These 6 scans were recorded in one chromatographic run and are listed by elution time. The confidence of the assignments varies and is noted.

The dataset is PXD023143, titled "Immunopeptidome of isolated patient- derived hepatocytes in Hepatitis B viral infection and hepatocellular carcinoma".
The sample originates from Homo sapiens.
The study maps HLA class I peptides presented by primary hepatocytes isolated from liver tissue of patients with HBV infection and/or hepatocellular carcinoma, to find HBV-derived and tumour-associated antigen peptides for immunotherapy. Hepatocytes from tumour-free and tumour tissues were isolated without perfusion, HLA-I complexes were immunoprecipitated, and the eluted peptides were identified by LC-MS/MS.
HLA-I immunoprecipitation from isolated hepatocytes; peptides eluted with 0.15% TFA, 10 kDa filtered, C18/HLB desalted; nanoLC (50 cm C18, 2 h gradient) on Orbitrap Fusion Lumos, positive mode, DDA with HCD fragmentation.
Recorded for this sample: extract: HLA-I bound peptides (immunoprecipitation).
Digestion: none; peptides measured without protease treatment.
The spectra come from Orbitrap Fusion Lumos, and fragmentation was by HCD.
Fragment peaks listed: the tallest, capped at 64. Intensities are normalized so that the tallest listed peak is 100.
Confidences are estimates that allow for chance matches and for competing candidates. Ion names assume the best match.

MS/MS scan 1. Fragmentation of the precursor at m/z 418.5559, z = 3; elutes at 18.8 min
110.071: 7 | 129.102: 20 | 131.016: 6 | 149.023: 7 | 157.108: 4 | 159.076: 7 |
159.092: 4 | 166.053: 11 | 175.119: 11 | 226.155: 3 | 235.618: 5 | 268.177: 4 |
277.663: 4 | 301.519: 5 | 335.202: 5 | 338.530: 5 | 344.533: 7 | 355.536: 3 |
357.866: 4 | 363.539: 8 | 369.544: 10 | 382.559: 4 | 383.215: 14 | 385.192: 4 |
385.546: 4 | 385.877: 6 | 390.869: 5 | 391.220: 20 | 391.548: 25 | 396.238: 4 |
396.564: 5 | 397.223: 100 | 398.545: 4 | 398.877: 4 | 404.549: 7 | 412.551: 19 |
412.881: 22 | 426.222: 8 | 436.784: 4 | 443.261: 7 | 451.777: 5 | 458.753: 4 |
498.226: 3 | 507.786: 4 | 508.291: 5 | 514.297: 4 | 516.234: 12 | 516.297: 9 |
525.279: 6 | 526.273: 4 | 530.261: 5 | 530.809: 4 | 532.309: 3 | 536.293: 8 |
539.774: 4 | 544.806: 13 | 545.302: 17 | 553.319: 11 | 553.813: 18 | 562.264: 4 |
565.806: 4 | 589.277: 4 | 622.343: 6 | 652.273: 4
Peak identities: 166.053: y1 | 157.108: b2 2+ | 451.777: b7 2+ | 516.297: b8 2+ | 544.806: b9 2+ | 159.076: y2-CH4SO | 443.261: b7-NH3 2+ | 507.786: b8-NH3 2+ | 536.293: b9-NH3 2+ | 397.223: parent-CH4SO 3+ | 412.551: parent-H2O 3+ | 412.881: parent-NH3 3+ | 545.302: b9 2+ 13C
Best match: RRFRASKEGM(ox)
Match confidence: good, 90%
Modified residues: oxidation on M10
Calculated mass: 1252.6459 Da
Cleavages seen: 4 of 9
Protein: 5'-3' exoribonuclease 2 (XRN2, Q9H0D6)

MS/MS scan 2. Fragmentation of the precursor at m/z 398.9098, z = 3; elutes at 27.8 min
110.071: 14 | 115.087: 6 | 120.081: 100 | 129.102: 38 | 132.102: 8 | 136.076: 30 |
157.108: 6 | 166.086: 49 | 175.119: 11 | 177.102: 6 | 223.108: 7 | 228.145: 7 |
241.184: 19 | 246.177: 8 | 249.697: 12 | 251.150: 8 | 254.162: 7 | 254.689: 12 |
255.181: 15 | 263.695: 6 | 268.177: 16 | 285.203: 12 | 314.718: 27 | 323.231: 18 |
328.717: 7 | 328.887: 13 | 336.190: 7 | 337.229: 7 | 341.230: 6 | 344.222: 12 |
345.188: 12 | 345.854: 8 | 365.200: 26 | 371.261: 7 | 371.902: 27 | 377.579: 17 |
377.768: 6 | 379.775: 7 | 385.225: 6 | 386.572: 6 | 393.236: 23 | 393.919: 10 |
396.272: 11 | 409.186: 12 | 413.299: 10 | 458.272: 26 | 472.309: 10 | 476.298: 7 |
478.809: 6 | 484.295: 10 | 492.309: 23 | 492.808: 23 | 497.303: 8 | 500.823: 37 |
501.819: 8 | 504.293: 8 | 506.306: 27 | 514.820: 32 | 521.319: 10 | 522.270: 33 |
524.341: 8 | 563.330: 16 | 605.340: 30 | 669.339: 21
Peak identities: 409.186: y3 | 522.270: y4 | 669.339: y5 | 285.203: b2 | 413.299: b3 | 263.695: b4 2+ | 337.229: b5 2+ | 345.188: y3-CH4SO | 458.272: y4-CH4SO | 605.340: y5-CH4SO | 268.177: b2-NH3 | 396.272: b3-NH3 | 254.689: b4-H2O 2+ | 255.181: b4-NH3 2+ | 328.717: b5-NH3 2+ | 377.579: parent-CH4SO 3+ | 393.236: parent-NH3 3+ | 504.293: FIRS internal | 120.081: Imm-F
Best match: KRKLFIRSM(ox)
Match confidence: firm, 99%
Modified residues: oxidation on M9
Calculated mass: 1193.7067 Da
Cleavages seen: 5 of 8
Protein: Caspase-1 (CASP1, P29466)

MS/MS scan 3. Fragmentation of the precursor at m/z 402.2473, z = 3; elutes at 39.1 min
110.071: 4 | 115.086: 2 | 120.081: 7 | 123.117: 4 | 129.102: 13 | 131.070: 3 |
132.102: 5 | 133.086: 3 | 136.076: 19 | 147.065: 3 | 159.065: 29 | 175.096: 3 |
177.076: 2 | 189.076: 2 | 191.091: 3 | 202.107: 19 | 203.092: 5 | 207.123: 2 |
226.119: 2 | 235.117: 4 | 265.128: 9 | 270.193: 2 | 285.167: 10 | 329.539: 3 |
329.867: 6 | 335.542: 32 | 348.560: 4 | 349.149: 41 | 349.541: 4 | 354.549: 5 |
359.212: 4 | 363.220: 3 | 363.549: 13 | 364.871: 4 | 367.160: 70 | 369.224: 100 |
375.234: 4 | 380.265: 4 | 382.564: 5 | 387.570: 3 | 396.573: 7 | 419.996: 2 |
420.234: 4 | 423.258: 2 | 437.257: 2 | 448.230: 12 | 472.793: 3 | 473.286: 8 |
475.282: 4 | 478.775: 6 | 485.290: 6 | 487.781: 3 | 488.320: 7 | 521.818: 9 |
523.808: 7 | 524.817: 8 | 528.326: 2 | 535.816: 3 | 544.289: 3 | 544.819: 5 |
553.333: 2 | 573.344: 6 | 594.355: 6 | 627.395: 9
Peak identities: 375.234: y3 | 488.320: y4 | 524.817: y8 2+ | 285.167: b2 | 448.230: b3 | 359.212: b5 2+ | 627.395: y5-NH3 | 544.289: b4-NH3 | 485.290: b7-NH3 2+ | 535.816: b8-NH3 2+ | 420.234: a3 | 396.573: parent-NH3 3+ | 136.076: Imm-Y
Best match: RQYLRIRTV
Match confidence: firm, 99%
Modified residues: none
Calculated mass: 1203.7200 Da
Cleavages seen: 5 of 8
Protein: Aminoacylase-1 (ACY1, Q03154)

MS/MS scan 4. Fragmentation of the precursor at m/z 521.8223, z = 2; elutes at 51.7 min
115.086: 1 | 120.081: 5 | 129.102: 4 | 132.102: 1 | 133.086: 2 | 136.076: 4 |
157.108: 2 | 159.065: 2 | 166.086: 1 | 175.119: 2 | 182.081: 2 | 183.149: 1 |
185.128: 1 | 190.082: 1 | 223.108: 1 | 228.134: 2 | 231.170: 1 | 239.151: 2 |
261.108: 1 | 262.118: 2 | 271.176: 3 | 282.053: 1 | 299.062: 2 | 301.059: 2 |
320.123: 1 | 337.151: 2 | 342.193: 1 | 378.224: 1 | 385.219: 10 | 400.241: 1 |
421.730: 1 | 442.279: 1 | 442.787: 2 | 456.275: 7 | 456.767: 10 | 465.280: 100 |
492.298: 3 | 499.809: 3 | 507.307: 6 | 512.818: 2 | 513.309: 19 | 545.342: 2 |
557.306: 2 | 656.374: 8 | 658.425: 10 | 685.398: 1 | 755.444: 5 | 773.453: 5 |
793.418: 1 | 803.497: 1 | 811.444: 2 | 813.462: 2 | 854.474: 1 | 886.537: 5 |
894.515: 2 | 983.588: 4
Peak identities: no ion series assigned
Best match: no peptide assigned

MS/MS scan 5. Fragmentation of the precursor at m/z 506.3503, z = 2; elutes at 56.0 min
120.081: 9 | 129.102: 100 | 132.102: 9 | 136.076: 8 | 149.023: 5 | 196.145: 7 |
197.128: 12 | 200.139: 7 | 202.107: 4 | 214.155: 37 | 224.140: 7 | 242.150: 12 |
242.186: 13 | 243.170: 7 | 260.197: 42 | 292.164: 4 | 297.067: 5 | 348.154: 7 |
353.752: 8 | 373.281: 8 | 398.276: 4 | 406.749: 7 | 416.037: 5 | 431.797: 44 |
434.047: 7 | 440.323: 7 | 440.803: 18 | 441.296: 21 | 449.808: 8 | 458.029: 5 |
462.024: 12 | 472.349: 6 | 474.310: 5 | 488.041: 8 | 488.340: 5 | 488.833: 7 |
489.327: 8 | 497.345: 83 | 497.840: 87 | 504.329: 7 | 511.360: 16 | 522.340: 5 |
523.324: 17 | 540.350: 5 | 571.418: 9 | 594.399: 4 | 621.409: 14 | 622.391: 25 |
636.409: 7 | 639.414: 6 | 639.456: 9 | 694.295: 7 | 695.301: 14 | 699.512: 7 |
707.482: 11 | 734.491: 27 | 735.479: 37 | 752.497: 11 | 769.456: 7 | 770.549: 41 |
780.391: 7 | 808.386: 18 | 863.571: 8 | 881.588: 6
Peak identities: 132.102: y1 | 260.197: y2 | 373.281: y3 | 472.349: y4 | 571.418: y5 | 699.512: y6 | 770.549: y7 | 242.150: b2 | 540.350: b5 | 639.414: b6 | 752.497: b7 | 440.803: b8 2+ | 242.186: y2-H2O | 243.170: y2-NH3 | 224.140: b2-H2O | 522.340: b5-H2O | 523.324: b5-NH3 | 621.409: b6-H2O | 622.391: b6-NH3 | 734.491: b7-H2O | 735.479: b7-NH3 | 863.571: b8-NH3 | 431.797: b8-H2O 2+ | 214.155: a2 | 497.345: parent-H2O 2+ | 497.840: parent-NH3 2+ | 200.139: AK internal | 398.276: AKVV internal | 440.323: KVVI internal
Best match: QIAKVVIKI
Match confidence: firm, 99%
Modified residues: none
Calculated mass: 1010.6852 Da
Cleavages seen: 7 of 8
Protein: MYND-type zinc finger-containing chromatin reader ZMYND8 (ZMYND8, Q9ULU4)

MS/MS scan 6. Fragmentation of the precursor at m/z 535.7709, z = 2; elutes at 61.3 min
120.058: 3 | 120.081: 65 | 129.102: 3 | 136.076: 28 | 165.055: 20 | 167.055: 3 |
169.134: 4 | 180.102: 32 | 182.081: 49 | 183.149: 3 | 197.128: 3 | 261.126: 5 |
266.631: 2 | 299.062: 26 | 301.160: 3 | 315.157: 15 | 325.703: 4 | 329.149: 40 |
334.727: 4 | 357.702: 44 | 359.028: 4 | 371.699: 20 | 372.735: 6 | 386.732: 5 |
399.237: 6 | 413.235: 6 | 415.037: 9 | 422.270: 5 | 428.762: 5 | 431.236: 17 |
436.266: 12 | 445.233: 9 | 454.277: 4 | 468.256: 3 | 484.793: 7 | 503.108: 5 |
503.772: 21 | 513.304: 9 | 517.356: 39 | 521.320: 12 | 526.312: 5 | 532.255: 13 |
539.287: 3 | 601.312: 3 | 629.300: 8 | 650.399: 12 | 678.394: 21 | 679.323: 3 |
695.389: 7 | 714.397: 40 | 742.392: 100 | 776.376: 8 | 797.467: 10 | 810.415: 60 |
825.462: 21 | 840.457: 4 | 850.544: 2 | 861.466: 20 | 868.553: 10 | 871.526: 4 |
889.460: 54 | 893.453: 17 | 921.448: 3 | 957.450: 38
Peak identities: 182.081: y1 | 329.149: y2 | 539.287: y4 | 695.389: y5 | 810.415: y6 | 957.450: y7 | 261.126: b2 | 532.255: b4 | 266.631: b4 2+ | 315.157: b5 2+ | 742.392: b6 | 371.699: b6 2+ | 889.460: b7 | 445.233: b7 2+ | 893.453: y7-CH4SO | 197.128: b2-CH4SO | 468.256: b4-CH4SO | 678.394: b6-CH4SO | 825.462: b7-CH4SO | 714.397: a6 | 861.466: a7 | 503.772: parent-CH4SO 2+ | 120.081: Imm-F | 136.076: Imm-Y
Best match: LM(ox)DRPIFY
Match confidence: firm, 99%
Modified residues: oxidation on M2
Calculated mass: 1069.5267 Da
Cleavages seen: 7 of 7
Protein: N-acetylgalactosamine-6-sulfatase (GALNS, P34059)